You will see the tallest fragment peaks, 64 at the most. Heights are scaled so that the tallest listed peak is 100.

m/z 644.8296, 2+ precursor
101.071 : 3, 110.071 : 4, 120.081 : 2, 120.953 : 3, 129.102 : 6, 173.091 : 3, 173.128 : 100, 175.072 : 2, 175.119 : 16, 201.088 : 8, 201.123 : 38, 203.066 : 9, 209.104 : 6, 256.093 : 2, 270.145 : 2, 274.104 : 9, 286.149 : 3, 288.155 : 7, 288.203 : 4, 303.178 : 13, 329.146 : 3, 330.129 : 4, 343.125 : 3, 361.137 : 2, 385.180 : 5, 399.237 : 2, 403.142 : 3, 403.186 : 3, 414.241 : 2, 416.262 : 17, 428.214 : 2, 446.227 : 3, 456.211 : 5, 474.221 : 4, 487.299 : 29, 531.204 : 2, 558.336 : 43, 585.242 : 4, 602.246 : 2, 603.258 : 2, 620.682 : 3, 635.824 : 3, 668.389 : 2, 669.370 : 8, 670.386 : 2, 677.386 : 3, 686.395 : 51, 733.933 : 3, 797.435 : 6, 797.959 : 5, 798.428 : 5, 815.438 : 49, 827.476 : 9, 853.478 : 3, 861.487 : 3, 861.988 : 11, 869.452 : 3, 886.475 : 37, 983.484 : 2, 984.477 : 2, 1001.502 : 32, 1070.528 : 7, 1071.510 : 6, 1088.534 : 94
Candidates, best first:
1. SLSDAEQAALQR, 99%
PTMs: none
Calculated monoisotopic mass: 1287.6419 Da
Mass error: +2.1 ppm
Bonds covered: 10 of 11
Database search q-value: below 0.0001
Protein match: Uncharacterized protein (Amuc_0715, B2UQ17)
Neutral mass: 1287.645 Da
Residues the ladder does not order: S1-L2
Fragment annotation:
101.071 : 3 (immonium Q), 110.071 : 4 (none), 120.081 : 2 (none), 120.953 : 3 (none), 129.102 : 6 (none), 173.091 : 3 (AE-CO internal), 173.128 : 100 (a2), 175.072 : 2 (SD-CO internal), 175.119 : 16 (y1), 201.088 : 8 (AE internal), 201.123 : 38 (b2), 203.066 : 9 (SD internal), 209.104 : 6 (none), 256.093 : 2 (SDA-H2O internal), 270.145 : 2 (b3-H2O), 274.104 : 9 (SDA internal), 286.149 : 3 (y2-NH3), 288.155 : 7 (b3), 288.203 : 4 (none), 303.178 : 13 (y2), 329.146 : 3 (AEQ internal), 330.129 : 4 (none), 343.125 : 3 (none), 361.137 : 2 (none), 385.180 : 5 (none), 399.237 : 2 (y3-NH3), 403.142 : 3 (none), 403.186 : 3 (b4), 414.241 : 2 (none), 416.262 : 17 (y3), 428.214 : 2 (none), 446.227 : 3 (a5), 456.211 : 5 (b5-H2O), 474.221 : 4 (b5), 487.299 : 29 (y4), 531.204 : 2 (none), 558.336 : 43 (y5), 585.242 : 4 (none), 602.246 : 2 (none), 603.258 : 2 (b6), 620.682 : 3 (none), 635.824 : 3 (prec-H2O(2+)), 668.389 : 2 (none), 669.370 : 8 (y6-NH3), 670.386 : 2 (none), 677.386 : 3 (none), 686.395 : 51 (y6), 733.933 : 3 (none), 797.435 : 6 (none), 797.959 : 5 (none), 798.428 : 5 (none), 815.438 : 49 (y7), 827.476 : 9 (none), 853.478 : 3 (none), 861.487 : 3 (none), 861.988 : 11 (none), 869.452 : 3 (y8-NH3), 886.475 : 37 (y8), 983.484 : 2 (y9-H2O), 984.477 : 2 (y9-NH3), 1001.502 : 32 (y9), 1070.528 : 7 (y10-H2O), 1071.510 : 6 (y10-NH3), 1088.534 : 94 (y10)

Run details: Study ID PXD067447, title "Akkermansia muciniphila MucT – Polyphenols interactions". Sample species: Akkermansia muciniphila ATCC BAA-835. Recorded for this sample: strain: MucT (ATCC BAA-835); material: cells; medium: basal medium; treatment: vehicle control; time: 21 h. The digestion used trypsin. Instrument and fragmentation method: Orbitrap Exploris 480, HCD.